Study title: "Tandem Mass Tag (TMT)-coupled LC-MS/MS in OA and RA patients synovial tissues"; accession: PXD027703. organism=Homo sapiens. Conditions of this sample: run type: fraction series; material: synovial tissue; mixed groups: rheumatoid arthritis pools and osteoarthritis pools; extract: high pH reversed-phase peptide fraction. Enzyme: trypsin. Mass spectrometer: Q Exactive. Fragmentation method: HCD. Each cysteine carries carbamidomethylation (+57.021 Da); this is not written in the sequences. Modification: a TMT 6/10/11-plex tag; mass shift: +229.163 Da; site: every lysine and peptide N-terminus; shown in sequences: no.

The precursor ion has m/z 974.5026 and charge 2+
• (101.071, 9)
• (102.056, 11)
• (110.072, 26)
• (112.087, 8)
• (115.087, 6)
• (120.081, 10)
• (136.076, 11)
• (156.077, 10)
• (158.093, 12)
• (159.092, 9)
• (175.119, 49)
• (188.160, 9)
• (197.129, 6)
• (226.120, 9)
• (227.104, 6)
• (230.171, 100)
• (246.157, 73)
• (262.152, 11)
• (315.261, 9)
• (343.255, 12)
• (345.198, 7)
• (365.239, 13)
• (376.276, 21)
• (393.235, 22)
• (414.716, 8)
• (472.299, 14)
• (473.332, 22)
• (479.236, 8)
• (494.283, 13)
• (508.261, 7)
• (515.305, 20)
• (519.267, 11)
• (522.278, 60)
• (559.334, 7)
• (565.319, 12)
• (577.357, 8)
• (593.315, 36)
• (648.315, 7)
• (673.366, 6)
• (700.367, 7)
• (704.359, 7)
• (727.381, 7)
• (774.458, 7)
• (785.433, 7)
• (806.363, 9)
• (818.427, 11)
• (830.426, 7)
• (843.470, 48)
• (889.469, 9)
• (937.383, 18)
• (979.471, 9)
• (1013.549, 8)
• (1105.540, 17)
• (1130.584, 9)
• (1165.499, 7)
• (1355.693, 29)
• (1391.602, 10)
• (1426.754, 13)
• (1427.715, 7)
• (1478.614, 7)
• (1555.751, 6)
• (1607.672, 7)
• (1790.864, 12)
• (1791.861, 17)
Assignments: intact tag at 230.171, y2 at 246.157, b2 at 522.278, y1 at 175.119, y9 at 843.470, b3 at 593.315, y14 at 1355.693, b1 at 393.235, b8 at 1105.540, a2 at 494.283, a1 at 365.239, y1-17 at 158.093, a3 at 565.319, imm(Y) at 136.076, imm(E) at 102.056, b5 at 818.427, imm(Q) at 101.071, PQ internal at 226.120, y12 at 1130.584, b6 at 889.469, imm(R-17) at 112.087, y7 at 673.366
Peptide: YEAPQATDGLAGALDAR (99%)
Theoretical neutral mass: 1946.9901 Da
Precursor mass error: +0.3 ppm
Share of listed intensity explained: 57%
Bond coverage: 9 of 16
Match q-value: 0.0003
From protein: Target of Myb1 membrane trafficking protein (TOM1, O60784)
Organism: Homo sapiens
Precursor neutral mass: 1946.991 Da